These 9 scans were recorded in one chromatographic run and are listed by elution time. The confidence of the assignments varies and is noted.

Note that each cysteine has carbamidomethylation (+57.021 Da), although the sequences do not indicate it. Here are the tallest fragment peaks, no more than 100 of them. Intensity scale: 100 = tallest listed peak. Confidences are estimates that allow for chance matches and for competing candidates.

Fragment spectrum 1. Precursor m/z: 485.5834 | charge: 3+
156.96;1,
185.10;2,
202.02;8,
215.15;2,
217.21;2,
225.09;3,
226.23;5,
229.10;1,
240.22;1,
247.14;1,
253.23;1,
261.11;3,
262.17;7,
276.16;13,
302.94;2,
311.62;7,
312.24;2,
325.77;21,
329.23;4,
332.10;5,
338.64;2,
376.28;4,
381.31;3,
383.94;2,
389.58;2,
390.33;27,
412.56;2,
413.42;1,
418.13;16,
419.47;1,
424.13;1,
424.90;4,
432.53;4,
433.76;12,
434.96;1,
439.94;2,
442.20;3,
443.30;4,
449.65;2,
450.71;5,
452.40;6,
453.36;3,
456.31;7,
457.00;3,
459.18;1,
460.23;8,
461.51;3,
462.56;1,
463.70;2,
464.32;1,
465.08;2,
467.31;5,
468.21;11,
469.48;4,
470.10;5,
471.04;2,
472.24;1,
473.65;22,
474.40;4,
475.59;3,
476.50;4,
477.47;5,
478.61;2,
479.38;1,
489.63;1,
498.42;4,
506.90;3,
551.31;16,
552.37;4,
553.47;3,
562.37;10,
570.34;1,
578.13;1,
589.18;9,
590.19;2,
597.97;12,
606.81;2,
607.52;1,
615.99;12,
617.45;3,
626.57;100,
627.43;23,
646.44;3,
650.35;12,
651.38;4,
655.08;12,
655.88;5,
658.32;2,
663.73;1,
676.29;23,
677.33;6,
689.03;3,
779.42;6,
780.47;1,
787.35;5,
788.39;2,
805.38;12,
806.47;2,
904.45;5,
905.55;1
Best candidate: SHRAVVESEQANK [0.99]
Formula: C59H99N21O22 | Precursor error: +0.7 ppm | Species: Bacillus subtilis | Peptide ends: one end was not made by the enzyme
Peak assignments:
225.09 → b2
261.11 → y2
276.16 → b5^2
325.77 → b6^2
332.10 → y3
390.33 → b7^2
433.76 → b8^2
442.20 → y4-18
460.23 → y4
498.42 → b9^2
551.31 → b5
552.37 → b5 13C
562.37 → b10^2
597.97 → b11^2
615.99 → y11^2
650.35 → b6
651.38 → b6 13C
655.08 → b12^2
676.29 → y6
677.33 → y6 13C
779.42 → b7
780.47 → b7 13C
805.38 → y7
806.47 → y7 13C
904.45 → y8
905.55 → y8 13C

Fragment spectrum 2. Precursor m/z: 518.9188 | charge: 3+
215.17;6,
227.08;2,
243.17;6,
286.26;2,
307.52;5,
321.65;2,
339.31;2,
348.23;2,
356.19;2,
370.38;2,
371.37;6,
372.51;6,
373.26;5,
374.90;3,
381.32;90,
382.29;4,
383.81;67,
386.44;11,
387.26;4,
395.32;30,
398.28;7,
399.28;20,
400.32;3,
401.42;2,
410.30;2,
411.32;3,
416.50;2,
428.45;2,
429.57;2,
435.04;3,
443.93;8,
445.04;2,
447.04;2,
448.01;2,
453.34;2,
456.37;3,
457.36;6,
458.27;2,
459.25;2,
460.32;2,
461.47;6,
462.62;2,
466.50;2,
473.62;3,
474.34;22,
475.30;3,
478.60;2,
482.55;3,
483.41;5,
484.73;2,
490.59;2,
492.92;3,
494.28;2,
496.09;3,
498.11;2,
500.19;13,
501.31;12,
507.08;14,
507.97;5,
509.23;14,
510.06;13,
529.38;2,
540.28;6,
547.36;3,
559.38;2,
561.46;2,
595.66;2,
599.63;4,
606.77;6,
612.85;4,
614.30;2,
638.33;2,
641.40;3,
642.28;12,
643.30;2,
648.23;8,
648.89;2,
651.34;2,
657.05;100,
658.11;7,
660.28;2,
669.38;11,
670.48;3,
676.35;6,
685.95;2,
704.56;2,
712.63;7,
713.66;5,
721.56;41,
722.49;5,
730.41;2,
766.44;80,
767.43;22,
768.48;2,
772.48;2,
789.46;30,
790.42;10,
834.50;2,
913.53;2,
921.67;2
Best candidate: LEDRQFPEEYTK [0.99]
Formula: C69H103N17O24 | Precursor error: -1.0 ppm | Species: Bacillus subtilis | Peptide ends: one end was not made by the enzyme
Peak assignments:
243.17 → b2
383.81 → y6^2
386.44 → b6-18^2
395.32 → b6^2
411.32 → y3
540.28 → y4
642.28 → b5
643.30 → b5 13C
657.05 → y10^2
669.38 → y5
670.48 → y5 13C
721.56 → y11^2
766.44 → y6
767.43 → y6 13C
789.46 → b6
790.42 → b6 13C
913.53 → y7

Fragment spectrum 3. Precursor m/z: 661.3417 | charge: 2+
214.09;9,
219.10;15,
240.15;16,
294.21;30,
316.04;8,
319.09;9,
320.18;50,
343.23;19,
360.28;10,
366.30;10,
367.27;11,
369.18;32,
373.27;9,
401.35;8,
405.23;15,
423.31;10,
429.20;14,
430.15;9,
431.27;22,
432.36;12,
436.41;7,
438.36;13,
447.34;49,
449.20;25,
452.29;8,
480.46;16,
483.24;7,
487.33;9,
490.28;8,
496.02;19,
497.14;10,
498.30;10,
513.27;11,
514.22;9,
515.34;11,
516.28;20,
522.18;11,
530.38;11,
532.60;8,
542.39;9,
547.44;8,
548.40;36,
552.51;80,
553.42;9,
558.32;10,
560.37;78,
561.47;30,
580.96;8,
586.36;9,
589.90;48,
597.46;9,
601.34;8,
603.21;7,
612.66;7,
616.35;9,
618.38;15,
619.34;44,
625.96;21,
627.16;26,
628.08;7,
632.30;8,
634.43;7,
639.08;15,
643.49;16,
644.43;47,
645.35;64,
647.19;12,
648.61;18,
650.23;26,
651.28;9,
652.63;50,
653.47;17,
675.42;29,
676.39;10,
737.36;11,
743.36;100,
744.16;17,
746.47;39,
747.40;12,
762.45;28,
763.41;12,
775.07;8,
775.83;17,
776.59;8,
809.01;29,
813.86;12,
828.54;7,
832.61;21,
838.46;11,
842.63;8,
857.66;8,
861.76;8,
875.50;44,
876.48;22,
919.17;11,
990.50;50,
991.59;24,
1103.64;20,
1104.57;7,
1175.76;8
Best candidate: AFIDEADISGRK [0.99]
Formula: C57H92N16O20 | Precursor error: +1.1 ppm | Species: Bacillus subtilis | Peptide ends: one end was not made by the enzyme
Peak assignments:
219.10 → b2
343.23 → y3-17
360.28 → y3
438.36 → y8^2
447.34 → y4
496.02 → y9^2
542.39 → y5-18
552.51 → y10^2
558.32 → b5-18
560.37 → y5
561.47 → y5 13C
625.96 → y11^2
652.63 → precursor-18^2
675.42 → y6
676.39 → y6 13C
746.47 → y7
747.40 → y7 13C
762.45 → b7
763.41 → b7 13C
875.50 → y8
876.48 → y8 13C
990.50 → y9
991.59 → y9 13C
1103.64 → y10
1104.57 → y10 13C
1175.76 → b11

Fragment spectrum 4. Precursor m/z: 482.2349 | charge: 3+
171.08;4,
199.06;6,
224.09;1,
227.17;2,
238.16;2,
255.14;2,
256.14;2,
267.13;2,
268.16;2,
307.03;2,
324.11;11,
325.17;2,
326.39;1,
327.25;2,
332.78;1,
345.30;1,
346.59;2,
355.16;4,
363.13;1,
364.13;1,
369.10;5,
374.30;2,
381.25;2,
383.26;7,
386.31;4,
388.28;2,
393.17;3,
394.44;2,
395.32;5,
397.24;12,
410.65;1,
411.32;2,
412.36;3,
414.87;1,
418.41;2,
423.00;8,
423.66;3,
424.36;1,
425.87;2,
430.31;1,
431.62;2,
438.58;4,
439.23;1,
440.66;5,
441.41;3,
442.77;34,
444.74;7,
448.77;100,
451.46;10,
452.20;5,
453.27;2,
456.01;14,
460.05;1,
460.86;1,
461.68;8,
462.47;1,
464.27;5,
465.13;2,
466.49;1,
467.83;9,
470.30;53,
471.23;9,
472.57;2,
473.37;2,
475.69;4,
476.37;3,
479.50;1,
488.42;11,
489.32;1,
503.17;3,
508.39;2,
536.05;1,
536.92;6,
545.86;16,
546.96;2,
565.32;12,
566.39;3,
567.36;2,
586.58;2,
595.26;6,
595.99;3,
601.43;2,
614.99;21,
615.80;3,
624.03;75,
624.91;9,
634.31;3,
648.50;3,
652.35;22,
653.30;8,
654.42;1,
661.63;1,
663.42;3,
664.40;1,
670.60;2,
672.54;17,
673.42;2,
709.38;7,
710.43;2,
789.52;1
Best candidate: TPGVDWHSGYGRL [0.99]
Formula: C65H93N19O19 | Precursor error: -4.6 ppm | Species: Bacillus subtilis | Peptide ends: one end was not made by the enzyme
Peak assignments:
171.08 → a2
199.06 → b2
355.16 → b4
395.32 → y7^2
397.24 → b7^2 or y10^3
442.77 → y12-18^3
448.77 → y12^3
452.20 → b5-18
453.27 → b5-18 13C
470.30 → b5
471.23 → b5 13C
488.42 → y8^2
545.86 → y9^2
565.32 → y5
566.39 → y5 13C
595.26 → y10^2
614.99 → y11-18^2
624.03 → y11^2
652.35 → y6
653.30 → y6 13C
672.54 → y12^2

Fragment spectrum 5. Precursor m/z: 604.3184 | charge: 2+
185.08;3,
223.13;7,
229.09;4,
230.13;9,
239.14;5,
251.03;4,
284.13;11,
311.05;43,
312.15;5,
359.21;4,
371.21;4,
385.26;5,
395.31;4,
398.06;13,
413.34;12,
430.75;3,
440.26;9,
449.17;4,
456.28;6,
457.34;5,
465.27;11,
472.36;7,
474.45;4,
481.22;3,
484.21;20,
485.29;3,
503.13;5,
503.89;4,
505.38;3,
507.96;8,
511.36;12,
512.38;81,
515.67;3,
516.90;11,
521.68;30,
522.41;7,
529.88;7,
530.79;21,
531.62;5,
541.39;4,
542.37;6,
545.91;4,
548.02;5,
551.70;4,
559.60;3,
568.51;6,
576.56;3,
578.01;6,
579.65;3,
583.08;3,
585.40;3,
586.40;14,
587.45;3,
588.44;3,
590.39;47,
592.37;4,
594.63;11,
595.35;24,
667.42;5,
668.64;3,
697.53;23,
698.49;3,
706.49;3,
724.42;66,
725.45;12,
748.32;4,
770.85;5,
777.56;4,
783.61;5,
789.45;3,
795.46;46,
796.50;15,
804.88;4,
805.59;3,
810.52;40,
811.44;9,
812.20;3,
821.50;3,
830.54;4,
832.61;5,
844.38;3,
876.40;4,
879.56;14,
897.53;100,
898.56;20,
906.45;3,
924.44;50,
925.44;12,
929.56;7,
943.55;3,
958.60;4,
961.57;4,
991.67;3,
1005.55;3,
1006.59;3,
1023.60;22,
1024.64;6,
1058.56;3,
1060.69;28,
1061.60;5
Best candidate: LAVEAGRLSYE [0.99]
Formula: C53H86N14O18 | Precursor error: -1.8 ppm | Species: Bacillus subtilis | Peptide ends: one end was not made by the enzyme
Peak assignments:
185.08 → b2
284.13 → b3
311.05 → y2
385.26 → a4
395.31 → b4-18
398.06 → y3
413.34 → b4
484.21 → b5
485.29 → b5 13C
511.36 → y4
512.38 → y9^2
541.39 → b6
595.35 → precursor-18^2
667.42 → y5
697.53 → b7
698.49 → b7 13C
706.49 → y6-18
724.42 → y6
725.45 → y6 13C
795.46 → y7
796.50 → y7 13C
810.52 → b8
811.44 → b8 13C
879.56 → b9-18
897.53 → b9
898.56 → b9 13C
906.45 → y8-18
924.44 → y8
925.44 → y8 13C
1005.55 → y9-18
1023.60 → y9
1024.64 → y9 13C
1060.69 → b10
1061.60 → b10 13C

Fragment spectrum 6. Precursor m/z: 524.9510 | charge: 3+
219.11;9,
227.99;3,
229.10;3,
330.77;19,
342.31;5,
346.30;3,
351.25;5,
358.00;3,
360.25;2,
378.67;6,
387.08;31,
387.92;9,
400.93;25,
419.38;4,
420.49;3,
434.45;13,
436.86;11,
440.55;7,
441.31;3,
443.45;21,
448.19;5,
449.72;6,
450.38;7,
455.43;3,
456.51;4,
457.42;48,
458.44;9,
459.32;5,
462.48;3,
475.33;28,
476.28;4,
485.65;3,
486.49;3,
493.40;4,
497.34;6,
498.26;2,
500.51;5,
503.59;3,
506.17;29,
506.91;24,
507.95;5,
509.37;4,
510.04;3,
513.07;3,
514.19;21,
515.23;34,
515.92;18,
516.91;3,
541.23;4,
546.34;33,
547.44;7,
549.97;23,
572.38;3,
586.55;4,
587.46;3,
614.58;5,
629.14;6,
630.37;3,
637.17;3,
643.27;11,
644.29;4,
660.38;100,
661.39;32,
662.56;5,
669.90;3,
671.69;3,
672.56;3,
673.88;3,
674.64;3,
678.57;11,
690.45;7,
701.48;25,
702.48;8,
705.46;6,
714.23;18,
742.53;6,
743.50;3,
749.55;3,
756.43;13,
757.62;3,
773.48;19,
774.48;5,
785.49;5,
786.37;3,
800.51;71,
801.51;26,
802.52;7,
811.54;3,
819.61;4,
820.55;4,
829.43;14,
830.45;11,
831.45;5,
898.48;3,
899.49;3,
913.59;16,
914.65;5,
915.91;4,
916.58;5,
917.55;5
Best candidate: KGGVIMDVINAEQAK [0.99]
Formula: C67H117N19O22S | Precursor error: -1.9 ppm | Species: Bacillus subtilis | Peptide ends: one end was not made by the enzyme
Peak assignments:
330.77 → y6^2
342.31 → b4
346.30 → y3
387.08 → y7^2
400.93 → b8^2
436.86 → y8^2
455.43 → b5
457.42 → b9^2
475.33 → y4
476.28 → y4 13C
546.34 → y5
547.44 → y5 13C
549.97 → b11^2
643.27 → y6-17
644.29 → y6-17 13C
660.38 → y6
661.39 → y6 13C
678.57 → b13^2
701.48 → b7
702.48 → b7 13C
714.23 → b14^2 or y14-18^2
756.43 → y7-17
757.62 → y7-17 13C
773.48 → y7
774.48 → y7 13C
800.51 → b8
801.51 → b8 13C
913.59 → b9
914.65 → b9 13C

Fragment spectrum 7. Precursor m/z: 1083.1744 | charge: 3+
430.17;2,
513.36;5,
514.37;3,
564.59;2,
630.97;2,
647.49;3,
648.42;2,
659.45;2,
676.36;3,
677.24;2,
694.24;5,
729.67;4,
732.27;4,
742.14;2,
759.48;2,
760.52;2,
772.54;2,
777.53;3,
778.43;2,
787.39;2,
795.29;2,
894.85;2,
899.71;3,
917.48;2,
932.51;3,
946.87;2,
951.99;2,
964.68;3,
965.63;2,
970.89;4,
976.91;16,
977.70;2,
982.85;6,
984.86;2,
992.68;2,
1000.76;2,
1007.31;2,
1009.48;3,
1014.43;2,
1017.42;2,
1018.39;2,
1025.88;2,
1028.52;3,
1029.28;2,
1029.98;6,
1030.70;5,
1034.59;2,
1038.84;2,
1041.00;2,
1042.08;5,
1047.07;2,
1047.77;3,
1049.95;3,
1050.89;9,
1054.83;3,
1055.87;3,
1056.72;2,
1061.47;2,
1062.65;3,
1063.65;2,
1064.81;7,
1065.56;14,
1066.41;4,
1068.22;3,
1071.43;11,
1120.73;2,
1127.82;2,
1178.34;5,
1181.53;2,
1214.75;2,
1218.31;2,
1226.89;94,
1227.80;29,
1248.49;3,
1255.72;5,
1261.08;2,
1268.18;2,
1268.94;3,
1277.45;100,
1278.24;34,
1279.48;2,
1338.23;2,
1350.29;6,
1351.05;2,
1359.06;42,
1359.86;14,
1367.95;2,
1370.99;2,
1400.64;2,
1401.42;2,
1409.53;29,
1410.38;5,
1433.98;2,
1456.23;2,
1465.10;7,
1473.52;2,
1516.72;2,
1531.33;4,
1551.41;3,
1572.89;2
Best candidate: WDQTYTPDDYVYEISQDNSLSN[+0.9840]VPLRK [0.45]; WDQTYTPDDYVYEISQ[+0.9840]DNSLSNVPLRK [0.35]; WDQTYTPDDYVYEISQDN[+0.9840]SLSNVPLRK [0.10]
Species: Bacillus subtilis
Peak assignments (best match):
430.17 → b3
513.36 → y4
676.36 → b5-18
694.24 → b5
795.29 → b6
932.51 → y16^2
976.91 → y25-18^3
1226.89 → y21^2
1277.45 → y22^2
1359.06 → y23^2 or b23-18^2
1409.53 → y24^2
1531.33 → y26^2
1551.41 → b26^2

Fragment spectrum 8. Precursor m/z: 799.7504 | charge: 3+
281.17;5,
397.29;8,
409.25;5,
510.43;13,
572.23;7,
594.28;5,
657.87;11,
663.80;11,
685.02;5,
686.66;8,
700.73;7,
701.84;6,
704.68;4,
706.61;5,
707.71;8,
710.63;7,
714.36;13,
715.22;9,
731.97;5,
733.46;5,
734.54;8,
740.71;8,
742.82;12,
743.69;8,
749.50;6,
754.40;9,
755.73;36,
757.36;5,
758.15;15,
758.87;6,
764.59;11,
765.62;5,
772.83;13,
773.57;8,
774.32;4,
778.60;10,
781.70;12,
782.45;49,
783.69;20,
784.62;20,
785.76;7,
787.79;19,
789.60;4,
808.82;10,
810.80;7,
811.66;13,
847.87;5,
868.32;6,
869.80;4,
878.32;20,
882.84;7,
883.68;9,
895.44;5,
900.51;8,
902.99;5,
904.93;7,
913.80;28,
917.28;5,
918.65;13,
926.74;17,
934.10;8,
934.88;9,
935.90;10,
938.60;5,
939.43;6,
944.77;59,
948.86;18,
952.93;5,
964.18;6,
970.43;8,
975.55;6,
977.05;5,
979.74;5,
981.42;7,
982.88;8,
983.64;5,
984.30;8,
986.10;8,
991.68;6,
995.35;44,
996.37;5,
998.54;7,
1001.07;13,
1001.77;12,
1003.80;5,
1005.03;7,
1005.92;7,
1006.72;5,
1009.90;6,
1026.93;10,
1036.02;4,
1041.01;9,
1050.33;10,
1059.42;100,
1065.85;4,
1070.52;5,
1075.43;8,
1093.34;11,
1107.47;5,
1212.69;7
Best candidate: VLAIIPSN[+0.9840]GERYLSTPLYQFD [0.90]
Formula: C111H169N25O34 | Precursor error: +1.2 ppm | Species: Bacillus subtilis
Peak assignments:
281.17 → y2
397.29 → b4
409.25 → y3
510.43 → b5
572.23 → y4
657.87 → b12^2
714.36 → b13^2
758.15 → b14^2
782.45 → y6
808.82 → b15^2
883.68 → y7
913.80 → b17^2
944.77 → y16^2
970.43 → y8
995.35 → b18^2
1001.07 → y17^2
1050.33 → b19-18^2
1059.42 → b19^2
1093.34 → y19^2

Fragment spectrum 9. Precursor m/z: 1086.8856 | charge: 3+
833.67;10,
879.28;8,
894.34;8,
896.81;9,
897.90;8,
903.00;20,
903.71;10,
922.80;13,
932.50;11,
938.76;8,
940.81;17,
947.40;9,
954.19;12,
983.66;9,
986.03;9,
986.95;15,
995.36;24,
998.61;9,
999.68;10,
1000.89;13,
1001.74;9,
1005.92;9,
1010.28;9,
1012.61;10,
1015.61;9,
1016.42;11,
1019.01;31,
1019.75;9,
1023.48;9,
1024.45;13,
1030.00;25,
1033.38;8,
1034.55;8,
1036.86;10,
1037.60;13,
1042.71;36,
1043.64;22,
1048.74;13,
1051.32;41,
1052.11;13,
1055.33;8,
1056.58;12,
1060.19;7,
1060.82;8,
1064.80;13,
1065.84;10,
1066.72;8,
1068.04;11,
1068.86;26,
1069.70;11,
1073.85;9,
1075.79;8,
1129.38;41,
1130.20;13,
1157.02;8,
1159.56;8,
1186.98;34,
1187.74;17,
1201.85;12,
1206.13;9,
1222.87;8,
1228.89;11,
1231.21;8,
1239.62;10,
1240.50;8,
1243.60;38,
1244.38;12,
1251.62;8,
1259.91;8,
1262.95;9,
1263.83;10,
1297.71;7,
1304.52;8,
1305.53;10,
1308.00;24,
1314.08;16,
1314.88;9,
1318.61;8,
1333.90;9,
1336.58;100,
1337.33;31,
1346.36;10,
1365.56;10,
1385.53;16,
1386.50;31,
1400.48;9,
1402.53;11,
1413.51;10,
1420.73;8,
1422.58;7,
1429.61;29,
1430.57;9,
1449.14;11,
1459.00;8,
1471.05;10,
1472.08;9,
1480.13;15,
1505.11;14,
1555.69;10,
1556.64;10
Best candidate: AVETSVGELDGVSAVHVN[+0.9840]LEAGKVDVSFDADK [0.90]
Formula: C140H224N36O53 | Precursor error: +12.6 ppm | Species: Bacillus subtilis
Peak assignments:
995.36 → y9
1042.71 → y20-18^2
1051.32 → y20^2
1129.38 → y22^2
1186.98 → y23^2
1239.62 → b25^2
1243.60 → y24^2
1251.62 → y12
1297.71 → b14-18
1336.58 → y26^2
1386.50 → y27^2
1420.73 → y28-18^2

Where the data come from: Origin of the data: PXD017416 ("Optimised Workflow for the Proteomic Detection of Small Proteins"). Derived from Bacillus subtilis subsp. subtilis str. 168. Sample conditions: strain: 168 trp+; material: cells (intracellular proteins); extract: Lys-C digest; method: LTQ Orbitrap Elite, CID. The data were collected using CID fragmentation. Fragment masses are of low resolution, good to about 0.5 m/z.